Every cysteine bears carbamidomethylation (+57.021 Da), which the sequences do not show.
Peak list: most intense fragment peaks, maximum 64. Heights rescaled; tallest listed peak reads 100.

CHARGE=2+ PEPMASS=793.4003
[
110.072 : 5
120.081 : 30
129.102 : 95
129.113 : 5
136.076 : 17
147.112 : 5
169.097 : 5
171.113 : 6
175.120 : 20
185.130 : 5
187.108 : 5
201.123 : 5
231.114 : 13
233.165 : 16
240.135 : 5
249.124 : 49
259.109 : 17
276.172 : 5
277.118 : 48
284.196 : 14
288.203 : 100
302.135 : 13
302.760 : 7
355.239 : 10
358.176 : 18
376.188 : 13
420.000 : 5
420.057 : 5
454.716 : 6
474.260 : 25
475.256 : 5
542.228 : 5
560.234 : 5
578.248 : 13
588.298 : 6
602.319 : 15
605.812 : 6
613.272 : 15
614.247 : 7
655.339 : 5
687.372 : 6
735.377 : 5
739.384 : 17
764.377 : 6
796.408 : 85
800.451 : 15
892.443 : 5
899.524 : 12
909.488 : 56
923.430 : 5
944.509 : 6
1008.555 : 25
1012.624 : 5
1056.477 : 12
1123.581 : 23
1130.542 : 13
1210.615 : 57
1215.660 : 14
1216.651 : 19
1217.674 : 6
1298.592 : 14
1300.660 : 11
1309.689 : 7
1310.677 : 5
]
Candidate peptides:
- EFVSDVIGHQADLR | near certain
Modified residues: none
Chemical formula: C69H108N20O23
Calculated monoisotopic mass: 1584.7896 Da
Precursor mass error: -2.3 ppm
Intensity explained: 63%
Bonds covered: 11 of 13
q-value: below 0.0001
From protein: Short stop, isoform H (shot, A1Z9J3)
Residues: 5101-5114
Precursor neutral mass: 1584.786 Da
Residues whose order the peaks leave open: E1-F2, A11-D12
Matched peaks:
immonium H: 110.072
immonium F: 120.081
immonium R: 129.113
VS-H2O internal: 169.097
IG internal: 171.113
y1: 175.120
VS internal: 187.108
a2: 249.124
b2-H2O: 259.109
b2: 277.118
y2: 288.203
VSD internal: 302.135
b3-H2O: 358.176
b3: 376.188
y4: 474.260
b5-H2O: 560.234
b5: 578.248
y5: 602.319
y11++: 605.812
y12++: 655.339
y6: 739.384
y7: 796.408
y8: 909.488
y9: 1008.555
y10: 1123.581
y11: 1210.615
b12: 1298.592
y12: 1309.689

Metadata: The sample comes from Drosophila melanogaster. The study examines how the CELF family RNA-binding protein Bruno 1 (Bru1) controls myofibril assembly, growth and maturation and a developmental splicing transition in Drosophila indirect flight muscle. Whole-proteome label-free mass spectrometry compared control (w1118) and bru1 mutant (bru1M2) flight muscle at 72 h after puparium formation and in 1-day adults, with 4 biological replicates per genotype, alongside mRNA-Seq. The sample: material: flight muscle. Protease used: trypsin. Data were collected with HCD fragmentation on Q Exactive HF.